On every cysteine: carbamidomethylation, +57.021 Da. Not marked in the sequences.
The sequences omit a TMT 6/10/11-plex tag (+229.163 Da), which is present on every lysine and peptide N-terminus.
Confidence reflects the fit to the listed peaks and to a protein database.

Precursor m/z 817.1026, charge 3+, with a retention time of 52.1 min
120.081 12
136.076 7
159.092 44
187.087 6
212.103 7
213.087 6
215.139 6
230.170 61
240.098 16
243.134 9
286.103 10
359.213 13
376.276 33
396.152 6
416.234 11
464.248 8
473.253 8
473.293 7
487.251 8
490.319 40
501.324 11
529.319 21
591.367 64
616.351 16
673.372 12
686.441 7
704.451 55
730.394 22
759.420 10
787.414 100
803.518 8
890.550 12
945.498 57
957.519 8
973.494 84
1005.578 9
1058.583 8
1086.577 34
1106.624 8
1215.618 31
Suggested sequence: EGLSGGGWLEQTDSVLTNK
Chance of being right: 99%
Monoisotopic mass: 2448.2902 Da | Bonds covered: 18 of 18 | Order not shown by the fragments: none
Annotated peaks: 159.09 (W immonium), 215.14 (LT internal), 230.17 (tag ion), 243.13 (LE internal), 359.21 (b(1)), 376.28 (y(1)), 416.23 (b(2)), 473.29 (y(2)-NH3), 490.32 (y(2)), 501.32 (a(3)), 529.32 (b(3)), 591.37 (y(3)), 616.35 (b(4)), 673.37 (b(5)), 686.44 (y(4)-H2O), 704.45 (y(4)), 730.39 (b(6)), 759.42 (a(7)), 787.41 (b(7)), 803.52 (y(5)), 890.55 (y(6)), 945.50 (a(8)), 973.49 (b(8)), 1005.58 (y(7)), 1058.58 (a(9)), 1086.58 (b(9)), 1106.62 (y(8)), 1215.62 (b(10))

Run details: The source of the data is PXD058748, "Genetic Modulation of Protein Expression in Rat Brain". The sample is from Rattus norvegicus. Sample details: material: whole brain. Cleavage enzyme: trypsin. Setup: Orbitrap Fusion, HCD.